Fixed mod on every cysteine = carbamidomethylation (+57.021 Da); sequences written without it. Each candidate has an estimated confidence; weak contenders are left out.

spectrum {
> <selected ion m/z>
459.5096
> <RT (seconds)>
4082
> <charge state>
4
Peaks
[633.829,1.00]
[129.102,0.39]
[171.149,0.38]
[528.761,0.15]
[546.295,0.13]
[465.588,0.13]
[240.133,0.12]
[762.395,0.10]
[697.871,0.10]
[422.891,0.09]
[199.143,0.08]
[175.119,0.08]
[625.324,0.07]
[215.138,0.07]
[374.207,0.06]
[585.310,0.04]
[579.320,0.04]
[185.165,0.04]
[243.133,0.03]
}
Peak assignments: 633.829 is y11 2+ | 171.149 is a2 | 528.761 is y9 2+ | 546.295 is y14 3+ | 465.588 is y12 3+ | 762.395 is y13 2+ | 697.871 is y12 2+ | 422.891 is y11 3+ | 199.143 is b2 | 175.119 is y1 | 625.324 is y11-NH3 2+ | 215.138 is internal LE-CO | 374.207 is y6 2+ | 585.310 is y10 2+ | 579.320 is y15 3+ | 243.133 is internal LE
Candidate: VVLEKPIGHDLESSRR (confidence 0.99)
Modified residues: none
Theoretical neutral mass: 1834.0061 Da
Mass error: +1.7 ppm
Matched intensity: 82%
Backbone bonds with an ion: 9 of 15
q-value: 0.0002
Protein match: Glucose-6-phosphate 1-dehydrogenase (zwfA, Q88P31)
Stretches of unproven order: G8-D10, L11-R15

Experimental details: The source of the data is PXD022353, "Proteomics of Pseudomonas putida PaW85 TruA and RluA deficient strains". This sample is of Pseudomonas putida KT2440 origin. Sample details: strain: PaW85 (KT2440 isogenic); material: whole cells; genotype: wild type; medium: M9 glucose + casamino acids; time: mid-log phase. Proteolysis: trypsin. Data acquired on LTQ Orbitrap XL.